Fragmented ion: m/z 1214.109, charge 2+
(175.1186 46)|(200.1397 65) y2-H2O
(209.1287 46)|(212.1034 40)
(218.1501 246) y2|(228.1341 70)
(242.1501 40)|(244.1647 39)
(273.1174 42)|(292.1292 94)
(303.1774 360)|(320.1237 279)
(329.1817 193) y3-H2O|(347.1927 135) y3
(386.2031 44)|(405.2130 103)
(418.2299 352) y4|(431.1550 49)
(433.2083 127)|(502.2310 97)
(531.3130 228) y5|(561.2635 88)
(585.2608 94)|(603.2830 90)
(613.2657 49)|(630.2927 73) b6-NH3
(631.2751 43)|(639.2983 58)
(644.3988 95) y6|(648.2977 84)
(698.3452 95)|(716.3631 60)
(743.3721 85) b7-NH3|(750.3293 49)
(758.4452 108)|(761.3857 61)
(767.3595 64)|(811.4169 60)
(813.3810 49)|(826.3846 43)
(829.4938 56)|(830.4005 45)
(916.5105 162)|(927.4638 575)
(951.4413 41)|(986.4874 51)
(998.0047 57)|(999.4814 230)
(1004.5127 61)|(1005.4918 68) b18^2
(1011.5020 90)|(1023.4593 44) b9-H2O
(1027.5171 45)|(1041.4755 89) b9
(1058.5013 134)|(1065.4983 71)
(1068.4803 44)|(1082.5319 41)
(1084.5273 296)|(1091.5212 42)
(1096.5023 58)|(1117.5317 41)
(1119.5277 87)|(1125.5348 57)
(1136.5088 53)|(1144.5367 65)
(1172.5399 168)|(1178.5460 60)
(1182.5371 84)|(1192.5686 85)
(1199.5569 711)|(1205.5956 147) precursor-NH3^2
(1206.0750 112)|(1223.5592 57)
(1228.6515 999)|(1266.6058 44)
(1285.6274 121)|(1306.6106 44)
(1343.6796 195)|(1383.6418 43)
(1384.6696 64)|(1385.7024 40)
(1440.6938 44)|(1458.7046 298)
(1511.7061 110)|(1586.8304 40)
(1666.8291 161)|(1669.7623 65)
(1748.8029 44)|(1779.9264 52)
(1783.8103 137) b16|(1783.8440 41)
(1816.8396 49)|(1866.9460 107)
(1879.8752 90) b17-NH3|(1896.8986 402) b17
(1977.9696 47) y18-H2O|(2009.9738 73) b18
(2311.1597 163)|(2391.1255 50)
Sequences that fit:
1. NGFIQSLKDDPSVSKEILAEAK and a calcium ion in place of two protons (+37.947 Da), position not fixed by the fragments | 0.40
2. other | 0.60

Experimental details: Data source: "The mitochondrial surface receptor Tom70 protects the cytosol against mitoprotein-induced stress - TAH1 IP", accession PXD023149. The sample is from Saccharomyces cerevisiae. Sample conditions: material: cell lysate; extract: GFP-Trap immunoprecipitate. Enzyme used for proteolysis: trypsin. Analysis was carried out on Q Exactive HF. Multiply charged fragments may be listed at their singly charged m/z, since the data were charge-deconvoluted.